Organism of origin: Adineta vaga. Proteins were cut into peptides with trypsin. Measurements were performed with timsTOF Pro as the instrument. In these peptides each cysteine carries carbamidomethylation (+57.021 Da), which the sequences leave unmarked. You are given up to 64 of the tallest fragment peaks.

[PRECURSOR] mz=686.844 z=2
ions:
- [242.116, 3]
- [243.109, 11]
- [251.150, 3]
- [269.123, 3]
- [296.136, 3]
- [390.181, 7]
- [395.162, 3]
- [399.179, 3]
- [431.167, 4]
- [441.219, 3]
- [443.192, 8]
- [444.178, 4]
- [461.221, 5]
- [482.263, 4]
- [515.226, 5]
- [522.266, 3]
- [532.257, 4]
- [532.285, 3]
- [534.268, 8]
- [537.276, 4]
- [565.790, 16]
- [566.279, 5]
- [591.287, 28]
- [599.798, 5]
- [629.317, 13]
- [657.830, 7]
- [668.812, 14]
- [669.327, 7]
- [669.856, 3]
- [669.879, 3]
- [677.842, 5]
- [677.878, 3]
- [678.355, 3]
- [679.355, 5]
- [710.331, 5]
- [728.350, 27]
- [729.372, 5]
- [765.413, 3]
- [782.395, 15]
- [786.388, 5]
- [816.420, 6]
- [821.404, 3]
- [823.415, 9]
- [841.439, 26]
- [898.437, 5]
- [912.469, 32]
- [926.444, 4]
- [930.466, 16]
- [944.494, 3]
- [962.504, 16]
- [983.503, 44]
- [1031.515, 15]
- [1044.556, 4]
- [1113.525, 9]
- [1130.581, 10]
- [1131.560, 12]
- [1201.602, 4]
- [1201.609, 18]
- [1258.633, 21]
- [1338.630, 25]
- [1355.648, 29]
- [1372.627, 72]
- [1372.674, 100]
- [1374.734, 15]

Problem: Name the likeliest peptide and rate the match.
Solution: NGAFAALHGSWNK
Estimated confidence: 99%

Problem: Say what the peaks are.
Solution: y4 at 534.268 | y5 at 591.287 | y6 at 728.350 | y7 at 841.439 | y8 at 912.469 | y9 at 983.503 | y10 at 1130.581 | y10^2 at 565.790 | y11 at 1201.609 | y12 at 1258.633 | b3 at 243.109 | b4 at 390.181 | b5 at 461.221 | b6 at 532.257 | b8 at 782.395 | b10 at 926.444 | y6-H2O at 710.331 | y7-H2O at 823.415 | b6-NH3 at 515.226 | b9-H2O at 821.404 | precursor-H2O^2 at 677.842 | precursor at 1372.674